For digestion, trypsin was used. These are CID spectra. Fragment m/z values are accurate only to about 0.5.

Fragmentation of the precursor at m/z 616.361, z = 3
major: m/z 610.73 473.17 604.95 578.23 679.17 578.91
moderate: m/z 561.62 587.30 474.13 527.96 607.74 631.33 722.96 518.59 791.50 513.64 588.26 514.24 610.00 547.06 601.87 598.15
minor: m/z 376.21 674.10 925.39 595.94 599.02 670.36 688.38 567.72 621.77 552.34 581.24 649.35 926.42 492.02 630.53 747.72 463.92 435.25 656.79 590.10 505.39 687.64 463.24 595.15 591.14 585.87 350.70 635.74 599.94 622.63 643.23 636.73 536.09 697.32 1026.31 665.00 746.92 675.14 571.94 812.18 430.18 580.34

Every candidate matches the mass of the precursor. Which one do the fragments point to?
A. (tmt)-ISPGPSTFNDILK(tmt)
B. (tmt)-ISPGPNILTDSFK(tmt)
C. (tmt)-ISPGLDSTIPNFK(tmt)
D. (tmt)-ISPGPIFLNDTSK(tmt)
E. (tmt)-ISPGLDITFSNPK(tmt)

The answer is (tmt)-ISPGLDITFSNPK(tmt), option E.

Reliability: 99%
Peak assignments: 376.21 -> y1 | 473.17 -> y2 | 430.18 -> b2 | 697.32 -> b5 | 925.39 -> b7 | 578.23 -> b9-H2O++ | 587.30 -> y3 or b9++ | 474.13 -> y2 isotope | 926.42 -> b7 isotope